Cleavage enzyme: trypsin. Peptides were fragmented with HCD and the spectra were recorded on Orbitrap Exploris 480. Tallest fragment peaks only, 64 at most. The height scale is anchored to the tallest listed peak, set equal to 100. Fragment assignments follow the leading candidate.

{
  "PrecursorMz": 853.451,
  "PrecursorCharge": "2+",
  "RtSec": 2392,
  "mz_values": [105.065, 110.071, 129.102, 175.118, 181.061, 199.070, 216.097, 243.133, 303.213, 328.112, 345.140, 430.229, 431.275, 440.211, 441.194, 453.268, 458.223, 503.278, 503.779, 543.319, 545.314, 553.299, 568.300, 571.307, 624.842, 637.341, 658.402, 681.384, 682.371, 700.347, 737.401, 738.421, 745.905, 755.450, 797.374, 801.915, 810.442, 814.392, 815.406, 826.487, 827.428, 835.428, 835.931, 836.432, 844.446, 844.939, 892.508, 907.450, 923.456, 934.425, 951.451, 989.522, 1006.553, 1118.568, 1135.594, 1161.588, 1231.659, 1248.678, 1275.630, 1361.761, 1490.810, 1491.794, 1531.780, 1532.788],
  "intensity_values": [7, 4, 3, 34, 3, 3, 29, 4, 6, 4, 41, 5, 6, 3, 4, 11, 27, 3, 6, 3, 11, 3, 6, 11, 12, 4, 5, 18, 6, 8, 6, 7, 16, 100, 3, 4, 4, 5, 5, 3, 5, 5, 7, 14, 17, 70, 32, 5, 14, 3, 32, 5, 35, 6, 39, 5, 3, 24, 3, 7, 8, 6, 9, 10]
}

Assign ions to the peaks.
  175.118 y1 +R
  303.213 y2 +K
  431.275 y3 +Q
  545.314 y4 +N
  658.402 y5 +L
  755.450 y6 +P
  892.508 y7 +H
  1006.553 y8 +N
  503.779 y8 2+
  1135.594 y9 +E
  568.300 y9 2+
  1248.678 y10 +L
  624.842 y10 2+
  1361.761 y11 +L
  681.384 y11 2+
  1490.810 y12 +E
  745.905 y12 2+
  216.097 b2 +SQ
  345.140 b3 +E
  458.223 b4 +L
  571.307 b5 +L
  700.347 b6 +E
  814.392 b7 +N
  951.451 b8 +H
  1161.588 b10 +PL
  1275.630 b11 +N
  1531.780 b13 +QK
  738.421 y6-NH3
  989.522 y8-NH3
  1118.568 y9-NH3
  1231.659 y10-NH3
  199.070 b2-NH3
  328.112 b3-NH3
  440.211 b4-H2O
  441.194 b4-NH3
  553.299 b5-H2O
  934.425 b8-NH3
  430.229 a4
  923.456 a8
  844.446 parent-H2O 2+
  844.939 parent-NH3 2+
  243.133 int(EL)
  110.071 Imm-H
  1532.788 b13 isotope

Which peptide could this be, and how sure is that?
* SQELLENHPLNQKR (0.99)

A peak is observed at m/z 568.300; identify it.
m/z 568.300 = y9 2+; the last 9 residues (ENHPLNQKR), charge 2+.